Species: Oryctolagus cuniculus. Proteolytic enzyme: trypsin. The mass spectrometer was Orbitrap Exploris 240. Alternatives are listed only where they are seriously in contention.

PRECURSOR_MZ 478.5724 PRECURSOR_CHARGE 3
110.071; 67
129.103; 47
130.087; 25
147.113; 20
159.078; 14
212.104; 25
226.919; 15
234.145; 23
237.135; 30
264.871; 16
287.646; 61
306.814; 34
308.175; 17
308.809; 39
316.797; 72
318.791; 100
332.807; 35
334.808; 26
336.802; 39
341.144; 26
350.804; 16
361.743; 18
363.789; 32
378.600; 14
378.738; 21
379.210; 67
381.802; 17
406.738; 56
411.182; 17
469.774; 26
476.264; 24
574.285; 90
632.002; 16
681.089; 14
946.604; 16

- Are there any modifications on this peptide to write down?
  Modifications to report: none.

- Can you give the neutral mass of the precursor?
  Neutral mass = 3 × (m/z − 1.00728) = 1432.695 Da.

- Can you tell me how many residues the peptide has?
  A total of 15 residues.

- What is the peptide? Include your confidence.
    VHAAPPSEAPGGESK (prob. 99%)

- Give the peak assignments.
  574.285: y6, 110.071: immonium H, 379.210: b4, 287.646: y6 2+, 129.103: y1-H2O, 237.135: b2, 341.144: internal PGGE, 130.087: y1-NH3, 212.104: internal PGG, 476.264: b5, 234.145: y2, 147.113: y1, 308.175: b3

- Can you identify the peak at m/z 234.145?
  Ion: y2. m/z: 234.145. Corresponds to the last 2 residues (SK), charge 1+.

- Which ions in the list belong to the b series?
  b2, b3, b4 and b5.

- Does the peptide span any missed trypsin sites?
  No.

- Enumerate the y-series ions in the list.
  y1, y2 and y6.